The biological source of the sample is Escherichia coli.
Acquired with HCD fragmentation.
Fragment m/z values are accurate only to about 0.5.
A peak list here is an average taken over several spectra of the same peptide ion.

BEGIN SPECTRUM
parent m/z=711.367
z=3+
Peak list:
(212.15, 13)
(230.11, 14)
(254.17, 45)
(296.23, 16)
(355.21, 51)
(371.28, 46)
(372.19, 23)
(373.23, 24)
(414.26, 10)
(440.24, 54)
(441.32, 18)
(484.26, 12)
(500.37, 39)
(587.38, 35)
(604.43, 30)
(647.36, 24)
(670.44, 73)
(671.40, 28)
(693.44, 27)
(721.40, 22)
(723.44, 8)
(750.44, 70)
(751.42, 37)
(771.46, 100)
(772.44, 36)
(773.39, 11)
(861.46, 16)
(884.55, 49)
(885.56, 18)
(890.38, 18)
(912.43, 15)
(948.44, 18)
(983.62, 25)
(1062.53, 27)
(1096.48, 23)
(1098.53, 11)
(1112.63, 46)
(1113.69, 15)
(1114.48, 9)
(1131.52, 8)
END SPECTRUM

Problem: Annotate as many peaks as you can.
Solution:
y3: 371.28
y4: 500.37
y6: 670.44
y7: 771.46
y8: 884.55
y9: 983.62
y10: 1112.63
b3: 373.23
b6: 721.40
y11-H2O(2+): 604.43
b2-H2O: 254.17
b3-H2O: 355.21
b8-NH3: 890.38
b10-H2O: 1131.52
y6 iso1: 671.40
y7 iso1: 772.44
y8 iso1: 885.56
y10 iso1: 1113.69

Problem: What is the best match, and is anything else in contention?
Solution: (ac)-TQTYNADAIEVLTGLEPVR (99%)

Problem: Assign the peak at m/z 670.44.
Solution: m/z: 670.44 | Ion: y6 | Description: the last 6 residues (GLEPVR), charge 1+

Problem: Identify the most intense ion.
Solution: That peak, m/z 771.46, is y7: the last 7 residues (TGLEPVR), charge 1+.

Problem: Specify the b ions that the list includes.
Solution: b3 and b6.

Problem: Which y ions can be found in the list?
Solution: y3, y4, y6, y7, y8, y9 and y10.